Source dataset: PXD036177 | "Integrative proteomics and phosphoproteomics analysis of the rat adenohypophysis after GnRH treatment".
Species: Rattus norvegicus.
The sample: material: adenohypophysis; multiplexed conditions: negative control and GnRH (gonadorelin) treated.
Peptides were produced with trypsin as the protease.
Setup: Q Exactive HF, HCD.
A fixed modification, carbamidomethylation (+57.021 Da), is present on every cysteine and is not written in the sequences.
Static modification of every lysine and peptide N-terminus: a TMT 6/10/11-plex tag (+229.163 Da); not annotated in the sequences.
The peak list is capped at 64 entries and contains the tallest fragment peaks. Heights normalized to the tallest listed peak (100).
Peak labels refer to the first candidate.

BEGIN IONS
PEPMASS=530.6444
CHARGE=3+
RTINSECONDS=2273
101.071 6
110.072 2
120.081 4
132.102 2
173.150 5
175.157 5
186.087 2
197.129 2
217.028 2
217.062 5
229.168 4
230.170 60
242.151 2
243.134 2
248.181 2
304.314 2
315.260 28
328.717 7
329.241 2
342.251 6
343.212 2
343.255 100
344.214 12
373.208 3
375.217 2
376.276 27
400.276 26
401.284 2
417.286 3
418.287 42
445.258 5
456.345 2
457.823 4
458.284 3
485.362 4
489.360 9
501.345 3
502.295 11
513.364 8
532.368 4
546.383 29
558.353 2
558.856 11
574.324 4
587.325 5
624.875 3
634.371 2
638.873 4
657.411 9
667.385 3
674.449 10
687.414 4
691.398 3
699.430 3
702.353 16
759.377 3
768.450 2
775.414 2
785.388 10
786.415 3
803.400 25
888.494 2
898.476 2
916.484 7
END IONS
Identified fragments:
ion	m/z
y1 +K	376.276
y2 +L	489.360
y3 +G	546.383
y4 +Q	674.449
b1 +V	329.241
b2 +E	458.284
b3 +E	587.325
b4 +D	702.353
b5 +T	803.400
b6 +L	916.484
y4-NH3	657.411
b5-H2O	785.388
b6-H2O	898.476
a6	888.494
imm Q	101.071
cleaved tag	230.170
Best hit: VEEDTLQGLK - near certain, 99%
Modified residues: only the fixed ones
Intensity explained: 38%
Backbone bonds with an ion: 9 of 9
Protein: Very long-chain specific acyl-CoA dehydrogenase, mitochondrial (Acadvl, P45953)
Location: 128-137
Protein's organism: Rattus norvegicus
Neutral mass: 1588.911 Da
Order taken from the database: none